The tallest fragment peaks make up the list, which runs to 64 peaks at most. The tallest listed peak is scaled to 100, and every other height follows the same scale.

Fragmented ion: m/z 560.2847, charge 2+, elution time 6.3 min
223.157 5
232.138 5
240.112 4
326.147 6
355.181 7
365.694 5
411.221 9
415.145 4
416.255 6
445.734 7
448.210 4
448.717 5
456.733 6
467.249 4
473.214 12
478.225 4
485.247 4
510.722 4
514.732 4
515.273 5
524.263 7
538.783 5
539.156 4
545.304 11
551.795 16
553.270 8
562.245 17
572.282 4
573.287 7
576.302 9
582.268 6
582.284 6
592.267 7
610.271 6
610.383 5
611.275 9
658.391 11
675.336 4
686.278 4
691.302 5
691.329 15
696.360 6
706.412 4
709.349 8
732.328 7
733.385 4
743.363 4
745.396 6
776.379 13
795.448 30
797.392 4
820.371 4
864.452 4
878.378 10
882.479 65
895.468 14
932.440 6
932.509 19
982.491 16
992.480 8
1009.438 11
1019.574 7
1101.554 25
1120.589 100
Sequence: HSFTHVYTK, probability 0.95
Chemical formula: C52H74N14O14; Precursor error: +3.5 ppm; Bonds covered: 5 of 8; Precursor neutral mass: 1118.555 Da
Fragment assignments: y3+ 411.221, y7+ 895.468, y8+ 982.491, b4+ 473.214, b5+ 610.271, b6+ 709.349, b6++ 355.181, y6-H2O++ 365.694, b5-H2O+ 592.267, b6-H2O+ 691.329, b8-H2O++ 478.225
Probably mixed in: THSHLELAGR (2+), giving y2+ 232.138, b3+ 326.147, y5+ 545.304, y6+ 658.391, y7+ 795.448, y8+ 882.479

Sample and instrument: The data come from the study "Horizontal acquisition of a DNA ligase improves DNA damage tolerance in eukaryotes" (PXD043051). The sample was taken from Adineta vaga. Recorded for this sample: material: whole animal soluble protein extract. The peptides come from proteins digested with trypsin. The peptides were measured on timsTOF Pro.